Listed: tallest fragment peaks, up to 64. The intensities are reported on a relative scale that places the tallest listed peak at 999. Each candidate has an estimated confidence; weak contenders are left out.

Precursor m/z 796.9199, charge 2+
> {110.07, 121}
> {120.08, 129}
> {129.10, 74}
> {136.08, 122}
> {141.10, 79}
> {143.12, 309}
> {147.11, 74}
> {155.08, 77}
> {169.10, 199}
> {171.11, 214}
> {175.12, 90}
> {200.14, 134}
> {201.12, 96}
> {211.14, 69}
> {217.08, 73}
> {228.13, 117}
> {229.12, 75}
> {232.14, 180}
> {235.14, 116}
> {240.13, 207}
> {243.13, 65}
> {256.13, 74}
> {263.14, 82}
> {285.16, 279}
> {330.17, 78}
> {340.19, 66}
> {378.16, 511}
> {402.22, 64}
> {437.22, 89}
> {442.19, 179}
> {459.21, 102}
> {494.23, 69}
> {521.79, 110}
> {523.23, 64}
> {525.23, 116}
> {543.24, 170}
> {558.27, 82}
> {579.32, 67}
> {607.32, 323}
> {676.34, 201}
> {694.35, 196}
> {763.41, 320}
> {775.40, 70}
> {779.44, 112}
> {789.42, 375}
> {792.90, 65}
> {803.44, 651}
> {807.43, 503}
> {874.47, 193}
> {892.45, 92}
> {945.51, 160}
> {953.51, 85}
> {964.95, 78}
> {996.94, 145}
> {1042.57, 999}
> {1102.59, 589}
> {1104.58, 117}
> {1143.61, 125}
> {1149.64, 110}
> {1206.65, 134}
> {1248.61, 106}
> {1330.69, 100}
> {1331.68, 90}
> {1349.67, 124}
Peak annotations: {"y1 +R": 175.12, "y7": 763.41, "y8 +E": 892.45, "y10 +PI": 1102.59, "y12 +DL": 1330.69, "b2 +VY": 263.14, "b3 +D": 378.16, "b12": 1331.68, "a2": 235.14, "internal-PGT": 256.13, "internal-PIE": 340.19, "imm F": 120.08, "imm Y": 136.08}
Rank 1: VYDLPIEPGTVFSR
Conf.: secure
Other contenders: n/a
Modifications: none; Formula: C74H113N17O22; Theoretical neutral mass: 1591.8246 Da; Error: +0.4 ppm; Explained intensity: 22%; Bonds covered: 7 of 13; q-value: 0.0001; Order not fixed by the main ion series: V1-Y2, P5-I6, P8-F12
Further peaks fit a co-eluting peptide: HADIGISLPGTGETPAAPVFIDGR/3 at m/z 797.75, with y2 232.14, b4 437.22, b5 494.23, b6 607.32, b7 694.35, y7 803.44, b8 807.43, y8 874.47, y9 945.51, y10 1042.57, b13 1248.61, b14 1349.67

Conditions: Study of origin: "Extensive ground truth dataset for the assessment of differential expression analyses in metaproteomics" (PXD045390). Peptides were produced with trypsin as the protease. MS2 spectra: HCD, acquired on Orbitrap Exploris 480.